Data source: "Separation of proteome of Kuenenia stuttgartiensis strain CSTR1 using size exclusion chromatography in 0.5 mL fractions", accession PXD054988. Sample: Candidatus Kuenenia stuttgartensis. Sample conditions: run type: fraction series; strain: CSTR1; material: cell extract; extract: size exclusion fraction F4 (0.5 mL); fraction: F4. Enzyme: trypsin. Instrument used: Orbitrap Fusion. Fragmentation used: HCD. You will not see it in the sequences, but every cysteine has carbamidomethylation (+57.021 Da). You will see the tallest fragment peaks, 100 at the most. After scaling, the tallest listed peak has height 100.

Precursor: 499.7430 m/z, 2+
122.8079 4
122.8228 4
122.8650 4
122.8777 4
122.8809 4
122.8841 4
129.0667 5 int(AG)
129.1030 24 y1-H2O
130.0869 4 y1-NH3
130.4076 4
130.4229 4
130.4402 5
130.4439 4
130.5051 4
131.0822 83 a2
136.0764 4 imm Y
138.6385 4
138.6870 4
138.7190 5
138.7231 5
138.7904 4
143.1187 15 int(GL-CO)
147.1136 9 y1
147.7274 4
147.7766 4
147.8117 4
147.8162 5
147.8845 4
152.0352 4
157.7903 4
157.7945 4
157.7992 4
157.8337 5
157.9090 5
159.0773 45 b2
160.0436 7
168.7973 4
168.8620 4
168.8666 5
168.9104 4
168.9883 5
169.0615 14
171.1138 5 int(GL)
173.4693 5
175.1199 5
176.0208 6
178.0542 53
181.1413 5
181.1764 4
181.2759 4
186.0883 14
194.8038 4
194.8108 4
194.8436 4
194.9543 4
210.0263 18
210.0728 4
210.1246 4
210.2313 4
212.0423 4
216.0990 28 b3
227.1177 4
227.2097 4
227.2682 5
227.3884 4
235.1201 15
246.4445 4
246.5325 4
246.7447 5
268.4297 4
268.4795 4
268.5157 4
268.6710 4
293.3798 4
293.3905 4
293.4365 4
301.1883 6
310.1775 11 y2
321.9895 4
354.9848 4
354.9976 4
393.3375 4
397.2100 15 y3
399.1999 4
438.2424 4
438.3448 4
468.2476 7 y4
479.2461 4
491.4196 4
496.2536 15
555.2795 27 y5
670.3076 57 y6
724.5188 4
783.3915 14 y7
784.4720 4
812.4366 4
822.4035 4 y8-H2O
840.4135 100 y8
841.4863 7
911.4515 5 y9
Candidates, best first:
1. SAGLDSASYK, probability 99%
Modifications: none; Chemical formula: C42H67N11O17; Bond coverage: 9 of 9; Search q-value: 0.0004